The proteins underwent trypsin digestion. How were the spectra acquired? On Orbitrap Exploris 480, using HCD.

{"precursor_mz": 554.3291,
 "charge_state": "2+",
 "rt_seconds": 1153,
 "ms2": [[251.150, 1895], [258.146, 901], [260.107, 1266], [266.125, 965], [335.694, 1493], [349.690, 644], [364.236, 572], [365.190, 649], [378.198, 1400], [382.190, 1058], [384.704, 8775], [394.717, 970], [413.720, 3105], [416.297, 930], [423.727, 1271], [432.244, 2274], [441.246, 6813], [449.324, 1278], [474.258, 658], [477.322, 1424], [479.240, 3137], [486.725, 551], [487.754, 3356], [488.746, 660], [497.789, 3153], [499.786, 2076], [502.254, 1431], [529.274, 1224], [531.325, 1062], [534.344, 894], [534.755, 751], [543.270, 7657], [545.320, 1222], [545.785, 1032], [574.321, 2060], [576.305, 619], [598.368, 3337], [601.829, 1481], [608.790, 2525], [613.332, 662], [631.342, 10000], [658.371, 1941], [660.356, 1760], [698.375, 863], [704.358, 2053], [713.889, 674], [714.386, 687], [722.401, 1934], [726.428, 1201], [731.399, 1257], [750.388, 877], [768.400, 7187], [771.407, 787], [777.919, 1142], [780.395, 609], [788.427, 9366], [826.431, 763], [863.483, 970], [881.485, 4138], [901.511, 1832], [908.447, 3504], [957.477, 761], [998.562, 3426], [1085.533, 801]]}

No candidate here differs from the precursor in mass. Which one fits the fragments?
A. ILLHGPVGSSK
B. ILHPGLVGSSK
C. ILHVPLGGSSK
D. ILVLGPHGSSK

Choose A, ILLHGPVGSSK.

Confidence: 99%
Marked peaks: 631.342 y7, 384.704 y8^2, 768.400 y8, 441.246 y9^2, 881.485 y9, 497.789 y10^2, 432.244 y9-H2O^2, 574.321 y6, 477.322 b4, 378.198 y4, 449.324 a4, 545.320 precursor-H2O^2, 863.483 y9-H2O, 534.344 b5, 750.388 y8-H2O, 613.332 y7-H2O, 364.236 int(LLH)